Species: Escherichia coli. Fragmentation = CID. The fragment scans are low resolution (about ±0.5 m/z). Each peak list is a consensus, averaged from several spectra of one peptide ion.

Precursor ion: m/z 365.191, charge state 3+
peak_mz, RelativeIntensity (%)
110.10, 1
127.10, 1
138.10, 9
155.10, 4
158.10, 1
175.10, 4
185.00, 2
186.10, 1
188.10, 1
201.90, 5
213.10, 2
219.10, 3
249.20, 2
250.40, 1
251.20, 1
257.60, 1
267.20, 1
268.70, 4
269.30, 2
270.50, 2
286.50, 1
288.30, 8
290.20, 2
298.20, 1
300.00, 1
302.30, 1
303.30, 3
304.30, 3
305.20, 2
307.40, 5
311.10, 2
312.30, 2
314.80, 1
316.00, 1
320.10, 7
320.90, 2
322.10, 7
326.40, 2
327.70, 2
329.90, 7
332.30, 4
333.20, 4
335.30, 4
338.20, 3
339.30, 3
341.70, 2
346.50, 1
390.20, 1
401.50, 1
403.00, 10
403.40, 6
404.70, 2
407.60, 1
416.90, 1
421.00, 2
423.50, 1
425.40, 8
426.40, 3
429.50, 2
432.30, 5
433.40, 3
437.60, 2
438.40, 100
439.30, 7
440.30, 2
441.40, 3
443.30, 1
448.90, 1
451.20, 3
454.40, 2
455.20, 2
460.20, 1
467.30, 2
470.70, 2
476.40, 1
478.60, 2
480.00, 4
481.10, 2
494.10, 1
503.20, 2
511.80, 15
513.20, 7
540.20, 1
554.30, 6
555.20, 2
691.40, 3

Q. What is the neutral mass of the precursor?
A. 1092.551 Da, found by subtracting 1.00728 from the m/z and multiplying the difference by 3.

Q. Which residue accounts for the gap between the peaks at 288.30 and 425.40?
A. The spacing comes out at 137.10. That corresponds to histidine (H), residue mass 137.06.

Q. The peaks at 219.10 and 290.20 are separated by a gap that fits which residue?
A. Subtraction gives 71.10, which matches the residue mass of alanine (A) (71.04).

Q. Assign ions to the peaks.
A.
  175.10 y1
  219.10 b2
  288.30 y2
  290.20 b3
  403.00 y6++
  425.40 y3
  426.40 y3 iso1
  438.40 y7++
  511.80 y8++
  554.30 y4
  555.20 y4 iso1
  691.40 y5

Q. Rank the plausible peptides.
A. AM[+15.9949]AIHEHIR
How sure: 0.99
Other contenders: none in contention

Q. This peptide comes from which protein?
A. Inner membrane protein YfdC (yfdC, P37327), residues 37 to 45.

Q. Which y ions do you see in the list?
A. y1, y2, y3, y4, y5, y6, y7 and y8.